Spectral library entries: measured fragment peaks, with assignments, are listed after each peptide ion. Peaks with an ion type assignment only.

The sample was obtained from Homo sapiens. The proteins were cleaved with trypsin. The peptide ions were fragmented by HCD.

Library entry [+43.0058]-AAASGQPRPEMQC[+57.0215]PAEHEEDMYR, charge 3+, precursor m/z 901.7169
186.087 / 1.00 b2
257.124 / 0.80 b3
979.392 / 0.51 y7
115.050 / 0.43 b1
469.222 / 0.43 y3
1276.524 / 0.38 y10
842.334 / 0.35 y6
344.156 / 0.32 b4
175.119 / 0.22 y1
713.291 / 0.22 y5
638.765 / 0.21 y10(2+)
158.092 / 0.20 a2
1087.953 / 0.19 y17(2+)
1267.584 / 0.19 b12
1108.433 / 0.18 y8
383.166 / 0.17 b5-H2O
133.043 / 0.17 imm. C(cam)
136.075 / 0.13 imm. Y
298.139 / 0.13 int. PAE
1008.486 / 0.12 b10
1180.487 / 0.12 y19(2+)
1179.469 / 0.11 y9
110.071 / 0.10 imm. H
1427.614 / 0.10 b13
490.200 / 0.10 y7(2+)
782.390 / 0.09 b8
1224.006 / 0.09 y20(2+)
584.249 / 0.09 y4
718.780 / 0.08 y11(2+)
326.146 / 0.07 b4-H2O
1079.441 / 0.06 y17-NH3(2+)
329.127 / 0.06 int. C[+57.0215]PA
1139.527 / 0.06 b11
229.129 / 0.06 a3
Certainty: confident

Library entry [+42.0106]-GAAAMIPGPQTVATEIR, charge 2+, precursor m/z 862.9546
313.150 / 1.00 b4
1168.631 / 0.68 y11
242.113 / 0.48 b3
444.191 / 0.19 b5
171.076 / 0.06 b2
175.120 / 0.06 y1
1281.729 / 0.05 y12
288.202 / 0.05 y2
584.816 / 0.05 y11(2+)
214.118 / 0.04 a3
1071.569 / 0.04 y10
789.435 / 0.03 y7
1151.587 / 0.03 y11-NH3
155.081 / 0.02 int. PG
380.193 / 0.02 int. PGPQ
212.103 / 0.02 int. QT-H2O
211.144 / 0.02 int. IP
230.113 / 0.01 int. QT
589.325 / 0.01 y5
101.071 / 0.01 imm. Q
183.149 / 0.01 int. IP-CO
507.782 / 0.01 y9(2+)
226.118 / 0.01 int. PQ
387.202 / 0.01 int. AAMI
268.165 / 0.01 int. IPG
Certainty: confident

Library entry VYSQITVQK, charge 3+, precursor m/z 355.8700
475.288 / 1.00 y4
136.076 / 0.85 imm. Y
235.144 / 0.80 a2
263.139 / 0.67 b2
258.145 / 0.49 y2-NH3
374.240 / 0.46 y3
275.172 / 0.34 y2
129.102 / 0.31 y1-H2O
257.161 / 0.26 y2-H2O
216.098 / 0.25 int. SQ
147.113 / 0.21 y1
460.220 / 0.21 b4-H2O
228.134 / 0.20 int. VQ
173.129 / 0.19 int. TV-CO
478.231 / 0.15 b4
201.123 / 0.13 int. TV
130.086 / 0.11 y1-NH3
350.173 / 0.11 b3
588.375 / 0.09 y5
251.102 / 0.09 int. YS
379.162 / 0.08 int. YSQ
329.182 / 0.08 int. SQI
570.362 / 0.08 y5-H2O
198.088 / 0.04 int. SQ-H2O
223.108 / 0.04 int. YS-CO
430.228 / 0.03 int. SQIT
Certainty: confident

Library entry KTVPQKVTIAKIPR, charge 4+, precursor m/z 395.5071
272.171 / 1.00 y2
175.119 / 0.62 y1
513.348 / 0.31 y4
385.255 / 0.28 y3
391.250 / 0.24 b7(2+)
417.602 / 0.24 y11(3+)
584.387 / 0.22 y5
625.900 / 0.22 y11(2+)
101.071 / 0.16 imm. Q
449.297 / 0.14 y8(2+)
329.218 / 0.13 b3
399.763 / 0.12 y7(2+)
312.191 / 0.11 b3-NH3
255.145 / 0.10 y2-NH3
158.092 / 0.09 y1-NH3
798.518 / 0.09 y7
Certainty: confident